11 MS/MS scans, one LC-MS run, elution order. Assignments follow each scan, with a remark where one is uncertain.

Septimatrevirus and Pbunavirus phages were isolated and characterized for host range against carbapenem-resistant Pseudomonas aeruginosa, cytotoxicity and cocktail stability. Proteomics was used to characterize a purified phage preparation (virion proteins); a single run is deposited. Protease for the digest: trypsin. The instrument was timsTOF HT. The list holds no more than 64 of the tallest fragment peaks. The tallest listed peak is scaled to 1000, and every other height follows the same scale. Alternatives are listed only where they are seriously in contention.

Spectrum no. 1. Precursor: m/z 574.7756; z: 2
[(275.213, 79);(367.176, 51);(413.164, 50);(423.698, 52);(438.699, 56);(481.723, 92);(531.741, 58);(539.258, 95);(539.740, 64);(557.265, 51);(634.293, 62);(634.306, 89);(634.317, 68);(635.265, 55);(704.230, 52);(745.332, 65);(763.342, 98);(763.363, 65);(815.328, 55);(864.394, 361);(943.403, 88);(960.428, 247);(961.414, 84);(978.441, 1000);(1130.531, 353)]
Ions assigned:
| m/z | ion |
|---|---|
| 634.306 | y5 |
| 763.342 | y6 |
| 864.394 | y7 |
| 978.441 | y8 |
| 539.258 | y9^2+ |
| 745.332 | y6-18 |
| 423.698 | y7-18^2+ |
| 960.428 | y8-18 |
| 961.414 | y8-17 |
Suggested sequence: AVNTEEDDKK - 0.98
Modifications: none | Chemical formula: C46H77N13O21 | Bonds covered: 5 of 9 | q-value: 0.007

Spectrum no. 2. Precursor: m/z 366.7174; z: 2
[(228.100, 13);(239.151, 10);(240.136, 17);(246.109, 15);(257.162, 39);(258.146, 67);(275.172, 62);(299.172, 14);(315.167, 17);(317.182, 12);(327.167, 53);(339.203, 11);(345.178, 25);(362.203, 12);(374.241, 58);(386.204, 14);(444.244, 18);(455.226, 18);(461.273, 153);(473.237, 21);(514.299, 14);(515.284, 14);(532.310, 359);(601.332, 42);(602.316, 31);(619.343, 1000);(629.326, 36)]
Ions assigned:
| m/z | ion |
|---|---|
| 275.172 | y2 |
| 374.241 | y3 |
| 461.273 | y4 |
| 532.310 | y5 |
| 619.343 | y6 |
| 257.162 | y2-18 |
| 258.146 | y2-17 |
| 444.244 | y4-17 |
| 514.299 | y5-18 |
| 515.284 | y5-17 |
| 601.332 | y6-18 |
| 602.316 | y6-17 |
| 228.100 | int SAS-18 |
| 246.109 | int SAS |
| 315.167 | int SVQ |
| 345.178 | int SASV |
| 386.204 | int ASVQ |
Suggested sequence: LSASVQK - 0.98
Modifications: none | Chemical formula: C31H57N9O11 | Bonds covered: 5 of 6 | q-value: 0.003 | Protein: Virion protein (A0A6M4B745) | Position in protein: 227-233

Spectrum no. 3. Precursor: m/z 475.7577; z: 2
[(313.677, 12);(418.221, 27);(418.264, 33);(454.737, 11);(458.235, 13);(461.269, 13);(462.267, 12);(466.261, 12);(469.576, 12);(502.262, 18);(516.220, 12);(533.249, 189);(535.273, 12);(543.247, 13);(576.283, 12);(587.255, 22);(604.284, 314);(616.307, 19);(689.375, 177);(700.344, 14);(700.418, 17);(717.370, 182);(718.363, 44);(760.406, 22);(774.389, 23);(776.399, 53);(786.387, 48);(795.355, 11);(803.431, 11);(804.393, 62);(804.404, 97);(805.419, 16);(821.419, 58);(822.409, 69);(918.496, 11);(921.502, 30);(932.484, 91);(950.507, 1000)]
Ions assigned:
| m/z | ion |
|---|---|
| 418.264 | y4 |
| 803.431 | y7 |
| 418.221 | b3 |
| 533.249 | b4 |
| 604.284 | b5 |
| 717.370 | b6 |
| 804.404 | b7 |
| 516.220 | b4-17 |
| 587.255 | b5-17 |
| 700.344 | b6-17 |
| 786.387 | b7-18 |
| 689.375 | a6 |
| 950.507 | precursor |
Suggested sequence: FRNDALSK - 0.90
Modifications: none | Chemical formula: C41H67N13O13 | Bonds covered: 6 of 7 | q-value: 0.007

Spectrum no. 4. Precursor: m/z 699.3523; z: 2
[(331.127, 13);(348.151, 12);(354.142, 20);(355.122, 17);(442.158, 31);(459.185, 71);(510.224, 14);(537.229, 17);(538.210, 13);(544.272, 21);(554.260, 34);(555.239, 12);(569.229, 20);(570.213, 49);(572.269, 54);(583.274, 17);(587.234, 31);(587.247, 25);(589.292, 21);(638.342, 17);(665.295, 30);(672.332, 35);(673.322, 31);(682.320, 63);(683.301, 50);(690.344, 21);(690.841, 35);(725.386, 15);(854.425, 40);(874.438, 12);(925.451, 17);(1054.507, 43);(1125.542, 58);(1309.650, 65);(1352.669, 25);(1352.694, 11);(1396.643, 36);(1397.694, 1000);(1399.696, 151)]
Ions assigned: nothing assigned
Suggested sequence: none found

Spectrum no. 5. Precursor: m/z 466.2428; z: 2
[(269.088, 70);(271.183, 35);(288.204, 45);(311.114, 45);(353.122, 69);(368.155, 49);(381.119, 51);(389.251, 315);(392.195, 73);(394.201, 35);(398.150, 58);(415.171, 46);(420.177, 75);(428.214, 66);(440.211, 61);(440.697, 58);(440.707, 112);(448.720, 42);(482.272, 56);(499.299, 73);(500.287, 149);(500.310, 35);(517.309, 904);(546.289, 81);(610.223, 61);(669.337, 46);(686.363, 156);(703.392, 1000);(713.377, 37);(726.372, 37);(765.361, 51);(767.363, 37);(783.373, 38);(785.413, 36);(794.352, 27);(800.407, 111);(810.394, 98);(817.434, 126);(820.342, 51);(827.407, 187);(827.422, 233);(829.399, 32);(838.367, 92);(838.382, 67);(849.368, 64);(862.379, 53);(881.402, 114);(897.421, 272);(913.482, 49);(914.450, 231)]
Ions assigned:
| m/z | ion |
|---|---|
| 288.204 | y2 |
| 389.251 | y3 |
| 517.309 | y4 |
| 703.392 | y5 |
| 817.434 | y6 |
| 415.171 | b3 |
| 499.299 | y4-18 |
| 500.287 | y4-17 |
| 686.363 | y5-17 |
| 800.407 | y6-17 |
| 398.150 | b3-17 |
Suggested sequence: NNWQTIR - 0.95
Modifications: none | Chemical formula: C40H62N14O12 | Bonds covered: 5 of 6 | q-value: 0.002

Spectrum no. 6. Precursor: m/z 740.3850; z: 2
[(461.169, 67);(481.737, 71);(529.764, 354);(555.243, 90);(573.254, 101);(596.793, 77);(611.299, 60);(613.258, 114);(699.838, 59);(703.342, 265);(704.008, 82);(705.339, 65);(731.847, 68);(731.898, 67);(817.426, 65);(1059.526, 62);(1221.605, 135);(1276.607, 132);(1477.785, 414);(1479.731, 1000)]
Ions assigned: nothing assigned
Suggested sequence: unidentified

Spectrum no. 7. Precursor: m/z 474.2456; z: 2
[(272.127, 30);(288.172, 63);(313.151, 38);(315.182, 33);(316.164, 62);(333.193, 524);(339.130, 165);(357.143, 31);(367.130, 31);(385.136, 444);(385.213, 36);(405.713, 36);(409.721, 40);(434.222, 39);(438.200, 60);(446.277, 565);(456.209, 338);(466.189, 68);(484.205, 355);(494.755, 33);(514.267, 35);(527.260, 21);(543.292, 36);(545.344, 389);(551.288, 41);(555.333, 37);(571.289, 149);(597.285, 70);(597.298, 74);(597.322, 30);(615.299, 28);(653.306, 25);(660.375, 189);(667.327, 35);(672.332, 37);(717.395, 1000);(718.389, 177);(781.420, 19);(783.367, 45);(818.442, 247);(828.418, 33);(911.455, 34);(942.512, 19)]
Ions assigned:
| m/z | ion |
|---|---|
| 333.193 | y2 |
| 446.277 | y3 |
| 545.344 | y4 |
| 660.375 | y5 |
| 717.395 | y6 |
| 818.442 | y7 |
| 409.721 | y7^2+ |
| 615.299 | b6 |
| 315.182 | y2-18 |
| 316.164 | y2-17 |
| 385.136 | b4-18 |
| 484.205 | b5-18 |
| 597.285 | b6-18 |
| 783.367 | b7-18 |
| 272.127 | int GDV |
| 514.267 | int DVLW |
Suggested sequence: ETGDVLWK - 0.99
Modifications: none | Chemical formula: C43H66N10O14 | Bonds covered: 6 of 7 | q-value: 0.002

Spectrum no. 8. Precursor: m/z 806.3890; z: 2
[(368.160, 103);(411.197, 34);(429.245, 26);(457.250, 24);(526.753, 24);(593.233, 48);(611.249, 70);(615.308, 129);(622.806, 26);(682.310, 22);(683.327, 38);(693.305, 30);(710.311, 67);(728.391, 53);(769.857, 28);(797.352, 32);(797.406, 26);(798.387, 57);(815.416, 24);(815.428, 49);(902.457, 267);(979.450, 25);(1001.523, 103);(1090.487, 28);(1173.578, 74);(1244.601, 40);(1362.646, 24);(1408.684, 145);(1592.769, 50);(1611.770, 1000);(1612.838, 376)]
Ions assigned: nothing assigned
Suggested sequence: not identified

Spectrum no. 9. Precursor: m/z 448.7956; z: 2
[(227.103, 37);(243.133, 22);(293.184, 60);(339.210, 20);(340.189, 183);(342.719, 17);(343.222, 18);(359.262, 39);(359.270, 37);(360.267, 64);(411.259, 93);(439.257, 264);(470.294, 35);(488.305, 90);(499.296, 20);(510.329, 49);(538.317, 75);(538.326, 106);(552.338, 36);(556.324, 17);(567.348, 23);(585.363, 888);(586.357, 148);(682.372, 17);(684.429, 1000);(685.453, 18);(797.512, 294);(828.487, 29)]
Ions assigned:
| m/z | ion |
|---|---|
| 359.262 | y3 |
| 488.305 | y4 |
| 585.363 | y5 |
| 293.184 | y5^2+ |
| 684.429 | y6 |
| 342.719 | y6^2+ |
| 797.512 | y7 |
| 538.326 | b5 |
| 470.294 | y4-18 |
| 567.348 | y5-18 |
| 510.329 | a5 |
| 227.103 | int PE |
| 243.133 | int EL |
| 340.189 | int PEL |
| 439.257 | int LVPE |
Suggested sequence: VLVPELVK - 0.95
Modifications: none | Chemical formula: C43H77N9O11 | Bonds covered: 5 of 7 | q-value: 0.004

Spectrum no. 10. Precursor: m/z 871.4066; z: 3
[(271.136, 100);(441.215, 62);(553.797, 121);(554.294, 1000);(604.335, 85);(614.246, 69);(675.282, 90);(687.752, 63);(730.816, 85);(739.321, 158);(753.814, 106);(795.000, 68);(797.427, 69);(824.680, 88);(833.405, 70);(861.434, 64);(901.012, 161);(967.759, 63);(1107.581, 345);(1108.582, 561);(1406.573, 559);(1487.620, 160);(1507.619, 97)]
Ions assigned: nothing assigned
Suggested sequence: no confident match

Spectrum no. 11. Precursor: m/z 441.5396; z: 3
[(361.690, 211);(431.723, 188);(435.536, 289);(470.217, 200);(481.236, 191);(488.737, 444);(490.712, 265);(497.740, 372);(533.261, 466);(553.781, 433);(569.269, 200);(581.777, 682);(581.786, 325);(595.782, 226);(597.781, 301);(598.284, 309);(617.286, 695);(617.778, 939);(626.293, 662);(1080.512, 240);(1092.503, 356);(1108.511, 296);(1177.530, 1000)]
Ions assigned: nothing assigned
Suggested sequence: no reliable match